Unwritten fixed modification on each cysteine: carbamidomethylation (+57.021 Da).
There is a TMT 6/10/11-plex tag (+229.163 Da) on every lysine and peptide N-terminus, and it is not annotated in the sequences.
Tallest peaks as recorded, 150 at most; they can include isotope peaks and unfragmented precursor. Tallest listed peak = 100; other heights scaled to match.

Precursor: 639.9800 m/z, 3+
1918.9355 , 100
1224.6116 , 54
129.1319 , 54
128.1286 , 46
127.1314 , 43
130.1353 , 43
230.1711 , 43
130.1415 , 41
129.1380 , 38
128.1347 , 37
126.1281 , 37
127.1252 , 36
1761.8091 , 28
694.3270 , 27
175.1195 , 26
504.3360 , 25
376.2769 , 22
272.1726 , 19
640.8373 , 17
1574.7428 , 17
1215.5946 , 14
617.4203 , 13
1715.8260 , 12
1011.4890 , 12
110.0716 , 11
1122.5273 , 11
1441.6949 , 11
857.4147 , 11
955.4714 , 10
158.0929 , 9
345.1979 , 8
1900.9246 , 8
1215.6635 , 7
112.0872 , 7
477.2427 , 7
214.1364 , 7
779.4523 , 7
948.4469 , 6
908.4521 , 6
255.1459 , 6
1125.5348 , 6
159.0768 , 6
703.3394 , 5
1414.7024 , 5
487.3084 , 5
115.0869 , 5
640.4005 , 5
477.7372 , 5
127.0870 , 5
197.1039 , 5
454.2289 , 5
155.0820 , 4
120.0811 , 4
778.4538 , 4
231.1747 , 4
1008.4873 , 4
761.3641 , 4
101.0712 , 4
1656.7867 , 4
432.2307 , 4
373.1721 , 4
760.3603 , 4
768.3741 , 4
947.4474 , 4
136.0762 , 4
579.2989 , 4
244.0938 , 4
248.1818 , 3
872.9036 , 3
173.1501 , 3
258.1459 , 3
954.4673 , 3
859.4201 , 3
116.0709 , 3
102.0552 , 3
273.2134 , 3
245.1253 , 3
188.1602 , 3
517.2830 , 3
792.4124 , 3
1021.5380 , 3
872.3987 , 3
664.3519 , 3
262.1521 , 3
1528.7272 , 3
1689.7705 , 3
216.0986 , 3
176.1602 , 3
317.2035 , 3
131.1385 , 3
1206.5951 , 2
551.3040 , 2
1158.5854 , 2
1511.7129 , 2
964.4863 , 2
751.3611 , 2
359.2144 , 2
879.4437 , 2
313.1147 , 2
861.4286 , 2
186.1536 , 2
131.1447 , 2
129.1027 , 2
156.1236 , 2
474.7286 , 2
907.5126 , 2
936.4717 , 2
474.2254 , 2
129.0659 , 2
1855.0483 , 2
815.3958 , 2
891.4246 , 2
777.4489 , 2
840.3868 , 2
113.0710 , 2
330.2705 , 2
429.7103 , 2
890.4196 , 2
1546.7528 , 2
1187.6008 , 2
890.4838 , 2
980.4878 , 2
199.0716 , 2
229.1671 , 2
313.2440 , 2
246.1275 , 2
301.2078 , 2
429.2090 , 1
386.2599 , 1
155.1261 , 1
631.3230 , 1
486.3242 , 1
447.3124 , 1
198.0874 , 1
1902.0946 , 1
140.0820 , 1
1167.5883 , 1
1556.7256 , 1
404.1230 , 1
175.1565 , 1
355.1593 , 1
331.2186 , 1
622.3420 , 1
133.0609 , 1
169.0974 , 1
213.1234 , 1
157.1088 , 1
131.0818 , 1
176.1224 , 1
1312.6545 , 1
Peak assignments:
immonium Q 101.0712
immonium E 102.0552
immonium R-NH3 112.0872
immonium F 120.0811
reporter ion 126.1281
reporter ion 127.1252
reporter ion 127.1314
reporter ion 128.1286
reporter ion 128.1347
reporter ion 129.1319
reporter ion 129.1380
reporter ion 130.1353
reporter ion 130.1415
reporter ion 131.1385
reporter ion 131.1447
y(1)-H2O 157.1088
y(1)-NH3 158.0929
y(1) 175.1195
y(1) M+1 176.1224
cleaved tag 230.1711
cleaved tag M+1 231.1747
y(2)-NH3 245.1253
y(2) 262.1521
a(1) 317.2035
b(1) 345.1979
y(8)++ 429.2090
y(8)++ M+1 429.7103
b(2) 432.2307
b(6)++ 454.2289
b(7)-NH3++ 474.2254
b(7)-NH3++ M+1 474.7286
y(4) 477.2427
y(9)++ 477.7372
a(3) 551.3040
b(3) 579.2989
b(4) 694.3270
y(6) 703.3394
y(7) 760.3603
y(8)-NH3 840.3868
y(8) 857.4147
b(6)-NH3 890.4196
b(6)-NH3 M+1 891.4246
b(7)-NH3 947.4474
y(9) 954.4673
y(10) 1011.4890
b(9) 1158.5854
y(11) 1167.5883
a(10) 1187.6008
y(12)-H2O 1206.5951
b(10) 1215.5946
y(12) 1224.6116
b(11) 1312.6545
b(12) 1441.6949
b(13)-NH3 1511.7129
b(13) 1528.7272
y(15)-NH3 1556.7256
b(14) 1656.7867
Rank 1: DSFDGRGPPGPESQSR
Confidence: near certain
Other candidates: none close
PTMs: only the fixed ones; Calculated monoisotopic mass: 1916.9180 Da; From protein: Nuclear receptor coactivator 5 (NCOA5, Q9HCD5); Measured neutral mass: 1916.918 Da

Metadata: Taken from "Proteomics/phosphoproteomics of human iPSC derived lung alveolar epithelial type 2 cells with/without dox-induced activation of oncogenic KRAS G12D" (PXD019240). The sample under study is from Homo sapiens. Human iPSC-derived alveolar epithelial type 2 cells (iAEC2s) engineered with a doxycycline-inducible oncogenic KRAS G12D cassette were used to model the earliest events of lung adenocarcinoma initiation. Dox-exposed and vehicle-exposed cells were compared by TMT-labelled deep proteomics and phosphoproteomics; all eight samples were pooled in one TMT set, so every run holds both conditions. The sample: strain: iPSC line with NKX2-1 GFP and SFTPC tdTomato reporters; material: iPSC-derived alveolar epithelial type 2 cells; genotype: doxycycline-inducible KRAS G12D in AAVS1; extract: whole proteome; tmt mix: doxycycline vs vehicle. Protease used: trypsin. The mass spectrometer was Q Exactive HF-X. These are deconvoluted peaks, so an ion of higher charge, the precursor included, can appear at its 1+ m/z.